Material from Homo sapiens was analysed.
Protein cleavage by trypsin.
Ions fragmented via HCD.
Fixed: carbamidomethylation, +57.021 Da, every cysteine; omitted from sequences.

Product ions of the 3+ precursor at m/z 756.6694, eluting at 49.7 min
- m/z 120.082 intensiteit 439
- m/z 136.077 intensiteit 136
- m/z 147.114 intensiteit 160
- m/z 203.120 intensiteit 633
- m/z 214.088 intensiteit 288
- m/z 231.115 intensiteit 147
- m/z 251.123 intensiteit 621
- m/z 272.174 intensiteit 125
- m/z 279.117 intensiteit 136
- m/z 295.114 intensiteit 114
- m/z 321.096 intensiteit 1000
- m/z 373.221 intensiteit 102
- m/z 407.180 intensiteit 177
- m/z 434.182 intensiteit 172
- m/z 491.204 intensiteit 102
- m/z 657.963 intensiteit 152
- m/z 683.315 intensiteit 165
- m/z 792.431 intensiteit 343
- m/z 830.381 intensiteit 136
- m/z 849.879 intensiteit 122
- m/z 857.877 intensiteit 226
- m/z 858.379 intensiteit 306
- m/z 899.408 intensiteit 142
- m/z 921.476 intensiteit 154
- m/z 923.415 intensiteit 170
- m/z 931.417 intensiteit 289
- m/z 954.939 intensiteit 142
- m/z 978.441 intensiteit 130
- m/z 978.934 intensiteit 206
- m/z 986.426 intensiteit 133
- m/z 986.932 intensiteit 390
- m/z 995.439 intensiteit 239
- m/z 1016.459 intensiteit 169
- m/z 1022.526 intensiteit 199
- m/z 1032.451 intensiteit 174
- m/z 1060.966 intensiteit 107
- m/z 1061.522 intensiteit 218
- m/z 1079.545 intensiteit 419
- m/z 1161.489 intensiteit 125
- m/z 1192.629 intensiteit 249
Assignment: FMQFSSLEHEGEYYM[Oxidation]TPR, probability 99%
Theoretical neutral mass: 2266.9663 Da
Error: +8.8 ppm
Matched intensity: 43%
Bonds covered: 9 of 17
Order not shown by the fragments: S5-H9, G11-Y13, Y14-M15, P17-R18
Explained peaks: 120.08 (immonium F); 136.08 (immonium Y); 251.12 (a2); 272.17 (y2); 279.12 (b2); 373.22 (y3); 407.18 (b3); 683.32 (y5); 857.88 (y14++); 858.38 (y14++ isotope); 899.41 (y15-CH4SO++); 931.42 (y15++); 986.43 (y16-H2O++); 986.93 (y16-NH3++); 995.44 (y16++); 1032.45 (y8); 1060.97 (y17++); 1161.49 (y9)